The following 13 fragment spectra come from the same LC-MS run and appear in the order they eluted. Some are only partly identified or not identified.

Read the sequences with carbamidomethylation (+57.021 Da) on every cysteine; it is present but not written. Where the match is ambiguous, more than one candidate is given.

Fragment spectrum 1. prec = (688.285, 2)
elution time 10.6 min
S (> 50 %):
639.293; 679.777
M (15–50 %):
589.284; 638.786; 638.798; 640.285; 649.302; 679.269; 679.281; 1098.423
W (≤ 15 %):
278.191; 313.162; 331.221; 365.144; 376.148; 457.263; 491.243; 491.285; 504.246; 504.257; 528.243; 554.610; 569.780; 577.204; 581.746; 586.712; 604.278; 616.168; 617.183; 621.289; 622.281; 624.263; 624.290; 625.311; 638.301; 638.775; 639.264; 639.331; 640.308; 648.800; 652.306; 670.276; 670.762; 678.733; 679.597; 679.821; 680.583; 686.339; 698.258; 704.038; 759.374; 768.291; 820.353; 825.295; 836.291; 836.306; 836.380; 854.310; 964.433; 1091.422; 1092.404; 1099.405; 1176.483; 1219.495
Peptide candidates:
#1 ERSS[Phospho]SASSPEMK, 45%
#2 ERS[Phospho]SSASSPEMK, 40%
#3 something unlisted, 15%
Too few site-determining ions to place the modification firmly.
Species: Homo sapiens
Peak identities, assuming the first:
- 504.246: y4
- 639.293: precursor-H3PO4++
- 679.281: precursor-H2O++
- 679.777: precursor-NH3++
- 698.258: b6
- 836.380: y8
- 854.310: b8-H2O
- 1098.423: b10

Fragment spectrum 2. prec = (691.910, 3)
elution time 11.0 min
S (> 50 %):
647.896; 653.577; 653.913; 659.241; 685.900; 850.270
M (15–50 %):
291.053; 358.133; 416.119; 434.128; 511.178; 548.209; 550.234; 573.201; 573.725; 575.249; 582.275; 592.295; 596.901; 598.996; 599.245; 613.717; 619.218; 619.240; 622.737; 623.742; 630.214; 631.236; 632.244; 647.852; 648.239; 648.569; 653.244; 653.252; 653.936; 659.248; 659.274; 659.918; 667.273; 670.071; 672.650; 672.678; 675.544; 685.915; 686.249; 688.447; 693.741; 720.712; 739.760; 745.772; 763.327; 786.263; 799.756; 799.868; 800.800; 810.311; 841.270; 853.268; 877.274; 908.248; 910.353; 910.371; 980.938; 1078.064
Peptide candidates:
#1 QDNQNDDS[Phospho]EEHDDGGYR, 90%
PTMs: phosphorylation on S8
Molecular formula: C76H109N26O41P
Intensity explained: 17%
Cleavages seen: 1 of 16
Species: Homo sapiens
Peak identities:
- 358.133: b3
- 550.234: y5-NH3
- 573.725: y10-H3PO4++
- 613.717: y10-H2O++
- 631.236: y11-H3PO4++
- 659.248: precursor-H3PO4+++
- 685.900: precursor-H2O+++
- 745.772: y13-H3PO4++
- 786.263: y13-NH3++
- 850.270: y14-NH3++

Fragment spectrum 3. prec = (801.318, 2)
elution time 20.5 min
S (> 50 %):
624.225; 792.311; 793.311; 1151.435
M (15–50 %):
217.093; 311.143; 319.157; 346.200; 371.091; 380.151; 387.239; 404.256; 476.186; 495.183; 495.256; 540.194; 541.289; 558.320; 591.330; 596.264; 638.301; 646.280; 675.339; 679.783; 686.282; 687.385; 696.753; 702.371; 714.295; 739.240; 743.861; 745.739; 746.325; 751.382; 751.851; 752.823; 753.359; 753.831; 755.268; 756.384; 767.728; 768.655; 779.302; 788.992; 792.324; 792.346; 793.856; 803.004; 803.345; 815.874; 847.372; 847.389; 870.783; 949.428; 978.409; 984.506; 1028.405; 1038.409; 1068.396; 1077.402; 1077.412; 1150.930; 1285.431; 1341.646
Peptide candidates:
#1 DYTDESEHATYDR, 60%
#2 something unlisted, 40%
Peak identities:
- 380.151: b3
- 624.225: b5
- 792.311: precursor-H2O++
- 978.409: y8

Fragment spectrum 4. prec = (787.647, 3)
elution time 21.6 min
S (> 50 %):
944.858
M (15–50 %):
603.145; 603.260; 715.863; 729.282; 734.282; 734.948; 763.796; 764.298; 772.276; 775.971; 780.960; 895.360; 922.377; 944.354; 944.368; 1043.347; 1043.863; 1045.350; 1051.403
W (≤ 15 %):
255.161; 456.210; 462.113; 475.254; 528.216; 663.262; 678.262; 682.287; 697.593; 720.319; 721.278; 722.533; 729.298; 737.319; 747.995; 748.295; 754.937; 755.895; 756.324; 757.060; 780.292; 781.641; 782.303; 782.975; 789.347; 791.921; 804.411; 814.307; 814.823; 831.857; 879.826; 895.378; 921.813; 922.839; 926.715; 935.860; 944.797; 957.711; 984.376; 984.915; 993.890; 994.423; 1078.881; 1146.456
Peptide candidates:
#1 ASTDVEMTSSAY[Phospho]RDTSDSDSR, 40%
#2 ASTDVEMTSSAYRDTS[Phospho]DSDSR, 20%
#3 ASTDVEMTSSAYRDTSDS[Phospho]DSR, 15%
#4 ASTDVEMTSSAYRDT[Phospho]SDSDSR, 5%
#5 something unlisted, 20%
Too few site-determining ions to place the modification firmly.
Peak identities, assuming the first:
- 456.210: b5-H2O
- 603.260: b6
- 734.948: y19+++
- 763.796: y13++
- 764.298: y13++ isotope
- 781.641: precursor-H2O+++
- 814.307: y14++
- 879.826: y15++
- 922.377: b9
- 944.354: y16++
- 944.858: y16++ isotope
- 984.376: b18-NH3++
- 993.890: y17++
- 1051.403: y18++

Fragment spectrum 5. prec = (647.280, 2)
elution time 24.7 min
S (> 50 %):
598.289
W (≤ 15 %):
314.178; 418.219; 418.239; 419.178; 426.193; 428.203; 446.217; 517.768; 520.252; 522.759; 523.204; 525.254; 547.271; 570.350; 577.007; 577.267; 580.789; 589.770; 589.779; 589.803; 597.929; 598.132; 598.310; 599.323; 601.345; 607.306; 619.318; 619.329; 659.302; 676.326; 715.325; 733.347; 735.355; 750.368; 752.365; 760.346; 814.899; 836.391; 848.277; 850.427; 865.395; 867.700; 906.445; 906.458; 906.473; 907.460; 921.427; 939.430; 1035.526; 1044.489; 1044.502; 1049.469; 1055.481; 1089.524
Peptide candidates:
#1 FY[Phospho]IGGVSEDAR, 90%
PTMs: phosphorylation on Y2
Molecular formula: C54H81N14O21P
Intensity explained: 49%
Cleavages seen: 3 of 10
Species: Homo sapiens
Peak identities:
- 577.267: y5
- 598.289: precursor-H3PO4++
- 659.302: y6-NH3
- 676.326: y6
- 715.325: y7-H2O
- 733.347: y7

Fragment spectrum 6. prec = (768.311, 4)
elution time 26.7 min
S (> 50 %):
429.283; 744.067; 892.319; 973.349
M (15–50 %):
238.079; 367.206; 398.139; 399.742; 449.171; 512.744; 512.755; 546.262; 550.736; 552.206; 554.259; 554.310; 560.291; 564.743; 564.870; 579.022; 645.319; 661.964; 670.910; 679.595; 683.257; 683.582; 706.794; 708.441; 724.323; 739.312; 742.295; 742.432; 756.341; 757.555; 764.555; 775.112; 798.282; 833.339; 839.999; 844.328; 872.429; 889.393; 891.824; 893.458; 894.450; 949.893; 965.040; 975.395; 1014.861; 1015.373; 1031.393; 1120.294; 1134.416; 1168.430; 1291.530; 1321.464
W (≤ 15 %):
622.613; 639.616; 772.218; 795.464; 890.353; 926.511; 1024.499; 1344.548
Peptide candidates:
#1 GRLDSSEMDHS[Phospho]ENEDYTMSS[Phospho]PLPGKK, 35%
#2 GRLDSSEMDHSENEDY[Phospho]TMSS[Phospho]PLPGKK, 20%
#3 GRLDSSEMDHSENEDYT[Phospho]MSS[Phospho]PLPGKK, 15%
#4 GRLDSS[Phospho]EMDHSENEDYTMSS[Phospho]PLPGKK, 10%
#5 something unlisted, 20%
Too few site-determining ions to place the modification firmly.
Peak identities, assuming the first:
- 429.283: y4
- 512.744: y9++
- 554.259: y10-H2O++
- 564.743: b10++
- 708.441: y7-H3PO4
- 795.464: y8-H3PO4
- 891.824: b15++
- 893.458: y8
- 926.511: y9-H3PO4
- 973.349: b16++
- 975.395: b25+++
- 1014.861: b17-H2O++
- 1015.373: b17-NH3++
- 1024.499: y9
- 1031.393: y17-H2O++
- 1321.464: b22++

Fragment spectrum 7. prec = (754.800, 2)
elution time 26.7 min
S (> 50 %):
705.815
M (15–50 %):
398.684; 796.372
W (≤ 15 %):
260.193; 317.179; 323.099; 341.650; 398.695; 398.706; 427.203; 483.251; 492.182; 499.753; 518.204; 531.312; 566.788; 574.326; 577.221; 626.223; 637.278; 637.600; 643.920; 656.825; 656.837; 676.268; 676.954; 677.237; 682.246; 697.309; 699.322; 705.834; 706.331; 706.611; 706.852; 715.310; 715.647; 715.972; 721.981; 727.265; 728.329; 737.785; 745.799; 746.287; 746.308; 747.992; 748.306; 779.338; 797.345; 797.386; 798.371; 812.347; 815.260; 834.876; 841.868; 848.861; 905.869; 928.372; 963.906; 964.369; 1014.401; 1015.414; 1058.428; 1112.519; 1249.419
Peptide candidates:
#1 GKDS[Phospho]LS[Phospho]DDGVDLK, 90%
PTMs: phosphorylation on S4 and phosphorylation on S6
Molecular formula: C55H95N15O30P2
Intensity explained: 28%
Cleavages seen: 3 of 12
Species: Homo sapiens
Peak identities:
- 260.193: y2
- 483.251: b5-H3PO4
- 531.312: y5
- 705.815: precursor-H3PO4++
- 745.799: precursor-H2O++
- 746.287: precursor-NH3++
- 928.372: y8
- 1249.419: b11

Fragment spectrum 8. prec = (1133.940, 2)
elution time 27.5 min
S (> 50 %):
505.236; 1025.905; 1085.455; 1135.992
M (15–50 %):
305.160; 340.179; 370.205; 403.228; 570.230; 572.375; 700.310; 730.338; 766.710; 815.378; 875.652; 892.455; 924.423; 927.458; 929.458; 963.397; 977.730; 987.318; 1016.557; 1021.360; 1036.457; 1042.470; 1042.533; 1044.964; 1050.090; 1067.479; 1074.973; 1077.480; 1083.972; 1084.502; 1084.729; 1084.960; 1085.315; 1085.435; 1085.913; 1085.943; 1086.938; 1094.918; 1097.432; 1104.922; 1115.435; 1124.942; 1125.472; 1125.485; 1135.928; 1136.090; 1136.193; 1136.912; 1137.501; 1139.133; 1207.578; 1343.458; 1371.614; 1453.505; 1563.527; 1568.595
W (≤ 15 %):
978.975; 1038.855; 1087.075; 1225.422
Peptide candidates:
#1 SEPSGEINIDS[Phospho]SGET[Phospho]VGSGER, 40%
#2 SEPSGEINIDSS[Phospho]GET[Phospho]VGSGER, 25%
#3 SEPSGEINIDS[Phospho]S[Phospho]GETVGSGER, 25%
Too few site-determining ions to place the modification firmly.
Species: Homo sapiens
Peak identities, assuming the first:
- 505.236: y5
- 700.310: b7
- 927.458: b9
- 1025.905: y19++
- 1042.470: b10
- 1084.960: precursor-H3PO4++
- 1085.455: precursor-H3PO4++ isotope
- 1124.942: precursor-H2O++
- 1225.422: y11
- 1453.505: y13

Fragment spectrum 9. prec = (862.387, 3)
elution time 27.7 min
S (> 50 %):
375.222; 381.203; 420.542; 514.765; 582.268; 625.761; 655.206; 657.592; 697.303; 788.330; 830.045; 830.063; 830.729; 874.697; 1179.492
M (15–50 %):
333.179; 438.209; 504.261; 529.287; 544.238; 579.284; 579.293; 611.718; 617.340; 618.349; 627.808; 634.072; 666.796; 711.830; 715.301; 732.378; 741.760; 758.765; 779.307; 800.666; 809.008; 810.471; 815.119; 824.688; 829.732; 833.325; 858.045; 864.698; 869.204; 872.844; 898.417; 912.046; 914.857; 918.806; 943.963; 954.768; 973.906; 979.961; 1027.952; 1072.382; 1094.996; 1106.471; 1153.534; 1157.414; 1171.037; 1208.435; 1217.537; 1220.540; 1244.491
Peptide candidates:
#1 KVEEDLKADEPSSEES[Phospho]DLEIDK, 85%
#2 KVEEDLKADEPSS[Phospho]EESDLEIDK, 10%
Too few site-determining ions to place the modification firmly.
PTMs: phosphorylation on S16
Molecular formula: C104H170N25O49P
Intensity explained: 26%
Cleavages seen: 9 of 21
Peak identities, assuming the first:
- 375.222: y3
- 504.261: y4
- 514.765: b9++
- 579.284: b10++
- 617.340: y5
- 627.808: b11++
- 732.378: y6
- 779.307: y13++
- 829.732: precursor-H3PO4+++
- 830.063: precursor-H3PO4+++ isotope
- 943.963: y17-H3PO4++
- 1106.471: y19-NH3++
- 1171.037: b21-H3PO4++
- 1179.492: y20++
- 1244.491: y10

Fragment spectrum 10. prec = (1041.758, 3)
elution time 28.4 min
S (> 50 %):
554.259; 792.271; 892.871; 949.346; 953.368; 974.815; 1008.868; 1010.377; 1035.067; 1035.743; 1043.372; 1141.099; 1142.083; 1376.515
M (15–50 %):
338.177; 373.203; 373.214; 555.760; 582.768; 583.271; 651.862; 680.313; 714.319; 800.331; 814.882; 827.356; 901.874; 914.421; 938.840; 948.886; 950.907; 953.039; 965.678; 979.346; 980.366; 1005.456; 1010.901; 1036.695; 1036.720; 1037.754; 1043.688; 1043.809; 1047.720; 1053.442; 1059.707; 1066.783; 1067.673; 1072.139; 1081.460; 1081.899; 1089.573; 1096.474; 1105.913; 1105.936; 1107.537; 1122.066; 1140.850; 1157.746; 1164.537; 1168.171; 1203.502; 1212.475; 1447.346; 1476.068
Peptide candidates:
#1 S[Phospho]TSVDHSSTDLESTDGMEGPPPPDACPEK, 25%
#2 STSVDHS[Phospho]STDLESTDGMEGPPPPDACPEK, 10%
#3 STSVDHSS[Phospho]TDLESTDGMEGPPPPDACPEK, 5%
#4 STS[Phospho]VDHSSTDLESTDGMEGPPPPDACPEK, 5%
#5 something unlisted, 55%
Too few site-determining ions to place the modification firmly.
Peak identities, assuming the first:
- 373.203: y3
- 554.259: y10++
- 582.768: y11++
- 583.271: y11++ isotope
- 892.871: y17++
- 948.886: y18-NH3++
- 980.366: b18++
- 1008.868: b19++
- 1035.743: precursor-H2O+++
- 1105.936: b21++
- 1164.537: y11

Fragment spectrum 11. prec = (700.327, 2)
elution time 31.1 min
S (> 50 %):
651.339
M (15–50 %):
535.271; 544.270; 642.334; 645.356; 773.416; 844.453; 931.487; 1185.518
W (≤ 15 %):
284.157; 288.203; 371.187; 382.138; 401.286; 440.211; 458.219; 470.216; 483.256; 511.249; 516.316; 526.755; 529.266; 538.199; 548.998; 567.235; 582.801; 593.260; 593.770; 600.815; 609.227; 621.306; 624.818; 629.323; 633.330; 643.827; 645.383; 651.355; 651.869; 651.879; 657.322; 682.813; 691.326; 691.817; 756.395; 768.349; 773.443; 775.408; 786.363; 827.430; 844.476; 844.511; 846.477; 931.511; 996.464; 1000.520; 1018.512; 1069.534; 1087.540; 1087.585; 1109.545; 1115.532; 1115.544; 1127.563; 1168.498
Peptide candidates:
#1 TLS[Phospho]SSAQEDIIR, 98%
PTMs: phosphorylation on S3
Molecular formula: C54H95N16O25P
Intensity explained: 73%
Cleavages seen: 9 of 11
Species: Homo sapiens
Peak identities:
- 288.203: y2
- 382.138: b3
- 401.286: y3
- 516.316: y4
- 529.266: b6-H3PO4
- 544.270: y10-H3PO4++
- 593.260: y10++
- 600.815: y11-H3PO4++
- 609.227: b6-H2O
- 645.356: y5
- 651.339: precursor-H3PO4++
- 657.322: b7-H3PO4
- 691.326: precursor-H2O++
- 691.817: precursor-NH3++
- 756.395: y6-NH3
- 773.416: y6
- 786.363: b8-H3PO4
- 827.430: y7-NH3
- 844.453: y7
- 931.487: y8
- 1018.512: y9
- 1087.540: y10-H3PO4
- 1127.563: b11-H3PO4
- 1168.498: y10-NH3
- 1185.518: y10

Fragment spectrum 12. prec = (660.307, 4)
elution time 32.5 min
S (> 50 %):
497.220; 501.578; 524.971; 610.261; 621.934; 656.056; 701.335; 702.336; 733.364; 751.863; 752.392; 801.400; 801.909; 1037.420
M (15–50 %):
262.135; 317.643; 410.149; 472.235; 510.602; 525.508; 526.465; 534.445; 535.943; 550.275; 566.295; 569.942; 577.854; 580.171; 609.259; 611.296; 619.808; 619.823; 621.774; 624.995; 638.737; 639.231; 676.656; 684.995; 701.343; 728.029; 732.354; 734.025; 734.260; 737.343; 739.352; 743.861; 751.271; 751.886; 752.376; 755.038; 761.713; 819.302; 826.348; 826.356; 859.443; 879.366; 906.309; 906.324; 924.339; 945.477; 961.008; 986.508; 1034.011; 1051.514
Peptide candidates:
#1 TTGT[Phospho]PPDSSLVTYELHSRPEQDK, 45%
#2 T[Phospho]TGTPPDSSLVTYELHSRPEQDK, 20%
#3 TTGTPPDS[Phospho]SLVTYELHSRPEQDK, 10%
#4 TT[Phospho]GTPPDSSLVTYELHSRPEQDK, 10%
#5 something unlisted, 15%
Too few site-determining ions to place the modification firmly.
Species: Homo sapiens
Peak identities, assuming the first:
- 262.135: y2
- 501.578: y12+++
- 611.296: y10-NH3++
- 619.808: y10++
- 656.056: precursor-NH3++++
- 701.343: y11++
- 733.364: y19+++
- 751.863: y12++
- 801.400: y13++
- 801.909: y13++ isotope
- 819.302: b8-H2O
- 826.356: b9-H3PO4
- 859.443: y7
- 906.324: b9-H2O
- 924.339: b9
- 1037.420: b10

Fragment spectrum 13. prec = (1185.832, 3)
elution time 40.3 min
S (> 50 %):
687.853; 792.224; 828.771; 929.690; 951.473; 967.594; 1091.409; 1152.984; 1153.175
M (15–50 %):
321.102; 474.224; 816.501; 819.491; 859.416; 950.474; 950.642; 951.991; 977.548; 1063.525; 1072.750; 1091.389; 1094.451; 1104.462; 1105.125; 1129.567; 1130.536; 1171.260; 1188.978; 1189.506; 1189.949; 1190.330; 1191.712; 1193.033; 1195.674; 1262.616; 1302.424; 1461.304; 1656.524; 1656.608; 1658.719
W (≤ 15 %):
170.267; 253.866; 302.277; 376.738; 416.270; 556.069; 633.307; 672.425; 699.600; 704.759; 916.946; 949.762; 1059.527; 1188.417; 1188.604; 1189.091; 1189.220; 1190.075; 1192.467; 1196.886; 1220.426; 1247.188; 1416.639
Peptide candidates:
#1 MLPHAPGVQMQAIPEDAIPEES[Phospho]GDEDEDDPDK, 60%
#2 something unlisted, 40%
Peak identities:
- 474.224: y4
- 687.853: b13++
- 828.771: y14++
- 950.474: b18++
- 1063.525: b20++
- 1091.389: y19++
- 1104.462: y30+++
- 1153.175: precursor-H3PO4+++
- 1656.524: y14

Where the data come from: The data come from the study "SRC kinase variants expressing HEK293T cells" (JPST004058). The biological material was derived from Homo sapiens. Enzymatic digestion was performed using trypsin.